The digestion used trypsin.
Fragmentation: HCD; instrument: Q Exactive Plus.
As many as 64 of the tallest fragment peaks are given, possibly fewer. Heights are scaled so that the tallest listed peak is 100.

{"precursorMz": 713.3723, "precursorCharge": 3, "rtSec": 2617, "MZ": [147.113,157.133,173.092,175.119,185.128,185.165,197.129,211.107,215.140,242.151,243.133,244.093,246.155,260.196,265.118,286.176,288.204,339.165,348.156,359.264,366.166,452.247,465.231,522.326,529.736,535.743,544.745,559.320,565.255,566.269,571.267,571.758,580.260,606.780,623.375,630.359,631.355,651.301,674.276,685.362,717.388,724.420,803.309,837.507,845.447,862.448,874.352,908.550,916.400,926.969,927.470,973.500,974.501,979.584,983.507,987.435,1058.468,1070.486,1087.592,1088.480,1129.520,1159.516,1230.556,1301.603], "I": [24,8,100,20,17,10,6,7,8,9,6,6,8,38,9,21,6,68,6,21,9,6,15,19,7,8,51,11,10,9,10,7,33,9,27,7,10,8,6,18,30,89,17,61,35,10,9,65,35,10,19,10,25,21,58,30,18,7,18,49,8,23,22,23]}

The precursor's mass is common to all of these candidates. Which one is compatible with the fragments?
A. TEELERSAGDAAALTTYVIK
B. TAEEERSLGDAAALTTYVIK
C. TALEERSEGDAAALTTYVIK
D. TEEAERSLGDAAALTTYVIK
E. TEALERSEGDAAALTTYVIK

Chosen: C (TALEERSEGDAAALTTYVIK).

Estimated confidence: 99%
Fragment ions: b2 173.092; y6 724.420; y8 908.550; y7 837.507; y18++ 983.507; b10++ 544.745; b10 1088.480; y2 260.196; b11++ 580.260; y5 623.375; y18-H2O++ 974.501; y1 147.113; b11 1159.516; b13 1301.603; b12 1230.556; y9 979.584; b3 286.176; y3 359.264; y4 522.326; y17++ isotope 927.470; internal AL 185.128; internal TTYV 465.231; b11-H2O++ 571.267; y16++ 862.448; y17++ 926.969; b12-H2O++ 606.780; internal TY 265.118; internal TTY 366.166; b13++ 651.301; b10-H2O++ 535.743; internal AL-CO 157.133; internal LT 215.140; b10-H2O 1070.486; b11-NH3++ 571.758; internal GDA 244.093; internal TTY-H2O 348.156; internal LE 243.133; internal LT-H2O 197.129